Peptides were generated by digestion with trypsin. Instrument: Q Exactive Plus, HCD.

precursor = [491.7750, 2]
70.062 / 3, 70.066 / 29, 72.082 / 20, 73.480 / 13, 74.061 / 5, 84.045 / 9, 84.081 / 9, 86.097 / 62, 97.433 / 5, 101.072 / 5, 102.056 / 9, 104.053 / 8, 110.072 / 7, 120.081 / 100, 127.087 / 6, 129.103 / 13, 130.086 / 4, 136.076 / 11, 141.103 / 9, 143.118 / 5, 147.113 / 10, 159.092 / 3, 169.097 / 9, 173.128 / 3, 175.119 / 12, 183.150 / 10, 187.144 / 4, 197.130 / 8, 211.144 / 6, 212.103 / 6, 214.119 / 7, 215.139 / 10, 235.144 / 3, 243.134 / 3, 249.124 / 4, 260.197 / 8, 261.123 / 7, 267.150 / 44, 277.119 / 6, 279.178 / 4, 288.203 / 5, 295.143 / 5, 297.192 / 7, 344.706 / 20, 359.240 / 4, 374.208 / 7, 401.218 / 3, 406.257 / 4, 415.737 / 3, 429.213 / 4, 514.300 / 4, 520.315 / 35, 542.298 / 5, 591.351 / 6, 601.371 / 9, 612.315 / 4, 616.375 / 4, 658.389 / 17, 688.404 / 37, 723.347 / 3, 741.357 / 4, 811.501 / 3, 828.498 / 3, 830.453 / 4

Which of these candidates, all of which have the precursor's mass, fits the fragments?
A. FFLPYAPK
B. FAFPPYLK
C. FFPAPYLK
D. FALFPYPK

C (FFPAPYLK). Count of matched b and y ions: 4 for A, 4 for B, 8 for C and 1 for D.

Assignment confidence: 99%
Fragment assignments:
m/z 70.07: immonium P
m/z 84.08: immonium K-NH3
m/z 86.10: immonium L/I
m/z 120.08: immonium F
m/z 129.10: y1-H2O
m/z 130.09: y1-NH3
m/z 136.08: immonium Y
m/z 141.10: int(PA-CO)
m/z 147.11: y1
m/z 169.10: int(PA)
m/z 260.20: y2
m/z 261.12: int(PY)
m/z 267.15: a2
m/z 295.14: b2
m/z 344.71: y6++
m/z 374.21: int(PYL)
m/z 429.21: int(PAPY)
m/z 520.32: y4
m/z 542.30: int(PAPYL)
m/z 591.35: y5
m/z 688.40: y6
m/z 723.35: b6